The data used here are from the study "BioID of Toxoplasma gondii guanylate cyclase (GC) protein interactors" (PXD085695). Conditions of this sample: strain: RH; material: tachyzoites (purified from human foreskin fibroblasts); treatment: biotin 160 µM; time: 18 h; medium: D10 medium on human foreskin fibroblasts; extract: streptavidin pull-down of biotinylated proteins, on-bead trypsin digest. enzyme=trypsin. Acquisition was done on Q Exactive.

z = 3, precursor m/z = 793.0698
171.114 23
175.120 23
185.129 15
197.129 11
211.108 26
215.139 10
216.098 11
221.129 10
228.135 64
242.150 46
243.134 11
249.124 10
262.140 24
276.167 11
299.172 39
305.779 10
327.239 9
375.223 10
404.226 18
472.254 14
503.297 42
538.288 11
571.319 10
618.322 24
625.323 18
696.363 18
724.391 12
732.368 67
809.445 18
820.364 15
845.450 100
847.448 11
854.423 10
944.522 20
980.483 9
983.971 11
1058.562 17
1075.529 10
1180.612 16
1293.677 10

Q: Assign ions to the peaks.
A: 175.120 = y1 +R, 276.167 = y2 +T, 404.226 = y3 +Q, 503.297 = y4 +V, 618.322 = y5 +D, 732.368 = y6 +N, 845.450 = y7 +L, 944.522 = y8 +V, 1058.562 = y9 +N, 171.114 = b2 +GL, 242.150 = b3 +A, 185.129 = int LA, 197.129 = int IT-H2O, 215.139 = int IT, 216.098 = int SQ, 221.129 = int TF-CO, 228.135 = int LN, 249.124 = int TF

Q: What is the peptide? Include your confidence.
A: GLAITFVASQDDTNVLNDVQTR
Estimated probability: 99%

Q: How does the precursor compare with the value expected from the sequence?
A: Theory gives m/z 793.0713; the error is then -1.9 ppm.

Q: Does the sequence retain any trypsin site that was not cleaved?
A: The peptide contains none.

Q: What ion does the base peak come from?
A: It is y7 at m/z 845.450: the last 7 residues (LNDVQTR), charge 1+.

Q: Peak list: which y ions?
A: y1, y2, y3, y4, y5, y6, y7, y8 and y9.